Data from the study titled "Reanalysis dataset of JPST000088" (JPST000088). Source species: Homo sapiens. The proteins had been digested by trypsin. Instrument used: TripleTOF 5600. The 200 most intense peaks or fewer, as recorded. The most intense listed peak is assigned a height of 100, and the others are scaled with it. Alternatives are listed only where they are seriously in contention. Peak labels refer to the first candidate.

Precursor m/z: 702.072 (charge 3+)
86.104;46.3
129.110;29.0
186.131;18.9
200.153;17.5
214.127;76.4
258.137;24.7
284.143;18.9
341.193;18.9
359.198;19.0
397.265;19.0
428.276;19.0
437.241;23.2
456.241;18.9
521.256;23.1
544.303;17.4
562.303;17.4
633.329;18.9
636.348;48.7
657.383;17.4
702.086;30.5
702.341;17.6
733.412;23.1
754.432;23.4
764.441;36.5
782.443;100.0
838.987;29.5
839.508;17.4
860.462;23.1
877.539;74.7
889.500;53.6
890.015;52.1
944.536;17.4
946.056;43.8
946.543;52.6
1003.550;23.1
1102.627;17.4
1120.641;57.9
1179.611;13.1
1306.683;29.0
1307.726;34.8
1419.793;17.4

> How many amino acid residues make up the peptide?
It contains 18 residues.

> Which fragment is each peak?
{"636.348": "y_5", "764.441": "y_6 +K", "877.539": "y_7 +I", "1120.641": "y_9 +DK", "1419.793": "y_11 +IW", "782.443": "y_13^2 +GS", "838.987": "y_14^2 +L", "889.500": "y_15^2 +T", "946.056": "y_16^2 +L", "1102.627": "y_9-18"}

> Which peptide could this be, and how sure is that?
VNLTLGSIWDKIKNLFSR (prob. 99%)

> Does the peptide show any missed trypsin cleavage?
2 missed, following K11 and K13.

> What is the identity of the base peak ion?
Peak m/z 782.443 -> y_13^2: the last 13 residues (GSIWDKIKNLFSR), charge 2+.

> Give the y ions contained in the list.
y5, y6, y7, y9, y11, y13, y14, y15 and y16.